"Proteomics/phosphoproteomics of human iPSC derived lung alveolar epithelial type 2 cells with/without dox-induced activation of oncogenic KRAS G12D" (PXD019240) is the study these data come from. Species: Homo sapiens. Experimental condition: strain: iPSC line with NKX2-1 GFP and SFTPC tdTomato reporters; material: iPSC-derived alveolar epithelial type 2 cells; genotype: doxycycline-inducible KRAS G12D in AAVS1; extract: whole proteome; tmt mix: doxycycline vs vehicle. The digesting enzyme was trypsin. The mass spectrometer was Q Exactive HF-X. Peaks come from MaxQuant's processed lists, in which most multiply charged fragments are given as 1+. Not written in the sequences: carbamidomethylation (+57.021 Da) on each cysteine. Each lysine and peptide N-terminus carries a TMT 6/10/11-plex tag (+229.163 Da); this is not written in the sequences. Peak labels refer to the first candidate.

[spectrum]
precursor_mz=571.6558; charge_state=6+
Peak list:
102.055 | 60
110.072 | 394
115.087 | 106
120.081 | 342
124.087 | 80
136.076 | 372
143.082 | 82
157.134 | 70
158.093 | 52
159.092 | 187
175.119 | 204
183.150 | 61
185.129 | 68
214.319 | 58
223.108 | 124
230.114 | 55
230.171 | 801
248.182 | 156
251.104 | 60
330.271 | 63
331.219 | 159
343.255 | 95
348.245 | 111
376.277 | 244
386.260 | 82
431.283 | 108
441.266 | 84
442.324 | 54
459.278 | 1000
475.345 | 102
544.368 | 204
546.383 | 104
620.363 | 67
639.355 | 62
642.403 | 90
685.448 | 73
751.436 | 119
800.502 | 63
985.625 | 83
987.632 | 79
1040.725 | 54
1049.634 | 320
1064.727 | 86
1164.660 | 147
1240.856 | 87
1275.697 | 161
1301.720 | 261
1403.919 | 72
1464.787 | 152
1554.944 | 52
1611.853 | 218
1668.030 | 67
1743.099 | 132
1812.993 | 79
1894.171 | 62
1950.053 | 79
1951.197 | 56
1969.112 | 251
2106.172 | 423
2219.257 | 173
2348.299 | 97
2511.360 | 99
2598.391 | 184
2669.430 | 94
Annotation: 175.119 (y1); 1049.634 (y7); 1164.660 (y8); 1301.720 (y9); 1464.787 (y10); 1611.853 (y11); 1969.112 (y12); 2106.172 (y13); 2219.257 (y14); 2348.299 (y15); 2511.360 (y16); 2598.391 (y17); 2669.430 (y18); 331.219 (b1); 459.278 (b2); 685.448 (b4); 158.093 (y1-NH3); 441.266 (b2-H2O); 431.283 (a2); 544.368 (a3); 115.087 (internal AA-CO); 143.082 (internal AA); 157.134 (internal LA-CO); 185.129 (internal LA); 223.108 (internal SY-CO); 230.114 (internal AAS); 251.104 (internal SY); 102.055 (imm E); 110.072 (imm H); 120.081 (imm F); 136.076 (imm Y); 230.171 (cleaved tag)
Proposed peptides:
1. TQILAASYELHKFYHDAKEIFGR (confidence 0.99)
Modified residues: only the fixed ones; Mass error: -0.0 ppm; Cleavages seen: 16 of 22; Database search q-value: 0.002; Measured neutral mass: 3423.891 Da